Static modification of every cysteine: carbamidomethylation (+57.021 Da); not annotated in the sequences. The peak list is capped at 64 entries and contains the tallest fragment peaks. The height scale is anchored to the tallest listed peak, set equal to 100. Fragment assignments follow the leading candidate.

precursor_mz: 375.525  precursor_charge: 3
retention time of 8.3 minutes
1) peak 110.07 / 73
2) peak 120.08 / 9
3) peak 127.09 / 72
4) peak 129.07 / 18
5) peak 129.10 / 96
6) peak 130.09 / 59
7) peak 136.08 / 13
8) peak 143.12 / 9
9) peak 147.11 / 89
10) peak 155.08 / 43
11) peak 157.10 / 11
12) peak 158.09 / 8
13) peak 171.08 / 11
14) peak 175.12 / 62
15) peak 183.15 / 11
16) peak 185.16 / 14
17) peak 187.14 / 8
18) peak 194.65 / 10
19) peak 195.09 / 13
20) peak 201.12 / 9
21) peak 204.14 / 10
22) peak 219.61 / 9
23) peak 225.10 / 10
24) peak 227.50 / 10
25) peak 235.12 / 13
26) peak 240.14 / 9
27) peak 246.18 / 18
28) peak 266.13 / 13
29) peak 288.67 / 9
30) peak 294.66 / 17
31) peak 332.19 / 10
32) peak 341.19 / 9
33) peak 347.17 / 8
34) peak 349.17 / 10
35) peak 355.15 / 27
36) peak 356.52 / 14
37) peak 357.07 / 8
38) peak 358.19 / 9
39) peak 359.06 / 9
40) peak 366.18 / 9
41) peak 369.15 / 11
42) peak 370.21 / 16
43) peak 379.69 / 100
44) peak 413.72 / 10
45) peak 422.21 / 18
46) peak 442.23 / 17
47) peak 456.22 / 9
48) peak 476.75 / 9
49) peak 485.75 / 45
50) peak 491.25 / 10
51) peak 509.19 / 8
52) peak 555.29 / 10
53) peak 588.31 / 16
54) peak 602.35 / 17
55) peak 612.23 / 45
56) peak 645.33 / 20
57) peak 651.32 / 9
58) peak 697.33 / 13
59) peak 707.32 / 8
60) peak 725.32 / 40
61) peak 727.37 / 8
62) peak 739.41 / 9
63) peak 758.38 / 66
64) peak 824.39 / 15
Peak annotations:
147.11: y1
246.18: y2
602.35: y5
739.41: y6
370.21: y6^2
413.72: y7^2
442.23: y8^2
485.75: y9^2
356.52: y10^3
155.08: b2
129.10: y1-H2O
130.09: y1-NH3
476.75: y9-H2O^2
127.09: a2
369.15: SGSH internal
110.07: immonium H
Candidate: GPSGSHQDLVK (90%)
PTMs: none | Calculated mass: 1123.5622 Da | Cleavages seen: 8 of 10 | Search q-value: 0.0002 | Species: Bos taurus | Order not shown by the fragments: Q7-L9

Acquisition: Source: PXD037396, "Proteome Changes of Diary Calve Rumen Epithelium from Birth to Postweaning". Taxon: Bos taurus. Sample details: strain: Holstein; material: rumen epithelium. enzyme=trypsin. Setup: Q Exactive HF, HCD.